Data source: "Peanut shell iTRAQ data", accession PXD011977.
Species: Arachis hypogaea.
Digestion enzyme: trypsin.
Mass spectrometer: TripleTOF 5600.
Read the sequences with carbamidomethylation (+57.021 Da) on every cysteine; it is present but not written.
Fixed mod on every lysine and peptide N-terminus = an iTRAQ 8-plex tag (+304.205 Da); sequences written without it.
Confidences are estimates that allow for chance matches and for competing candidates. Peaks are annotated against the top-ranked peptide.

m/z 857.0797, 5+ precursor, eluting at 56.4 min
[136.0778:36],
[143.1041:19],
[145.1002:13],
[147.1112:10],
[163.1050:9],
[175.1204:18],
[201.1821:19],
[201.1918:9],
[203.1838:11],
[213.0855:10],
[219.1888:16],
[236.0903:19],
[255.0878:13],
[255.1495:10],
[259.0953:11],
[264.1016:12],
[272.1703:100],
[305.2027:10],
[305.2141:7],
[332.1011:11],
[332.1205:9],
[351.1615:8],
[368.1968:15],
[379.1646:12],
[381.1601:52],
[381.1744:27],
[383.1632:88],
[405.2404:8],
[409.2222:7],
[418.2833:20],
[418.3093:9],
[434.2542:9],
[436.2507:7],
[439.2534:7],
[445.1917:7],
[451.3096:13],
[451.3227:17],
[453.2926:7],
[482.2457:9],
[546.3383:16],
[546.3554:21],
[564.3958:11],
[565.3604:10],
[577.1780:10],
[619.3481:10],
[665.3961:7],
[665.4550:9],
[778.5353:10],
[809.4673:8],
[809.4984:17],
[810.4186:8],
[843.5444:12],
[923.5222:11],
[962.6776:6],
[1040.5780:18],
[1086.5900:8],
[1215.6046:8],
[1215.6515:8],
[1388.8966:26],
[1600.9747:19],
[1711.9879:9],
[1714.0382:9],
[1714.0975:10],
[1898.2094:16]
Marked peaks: {"Y immonium": 136.0778, "y1": 175.1204, "y2-NH3": 255.1495, "y2": 272.1703, "tag ion": 305.2141, "PGVN internal": 368.1968, "b1": 418.3093, "PDII internal": 439.2534, "b2": 546.3554, "b5": 843.5444, "y9": 1040.5780, "b7": 1388.8966, "b9": 1600.9747, "b28-NH3 2+": 1711.9879, "b10": 1714.0975, "b12": 1898.2094}
Interpretation: IQPSILKPDIIAPGVNILAAYSLGTSPTTLLQDPR
Confidence in the match: very likely, 90%
Modifications: only the fixed ones | Monoisotopic mass: 4280.4609 Da | Share of listed intensity explained: 34% | Cleavages seen: 10 of 34 | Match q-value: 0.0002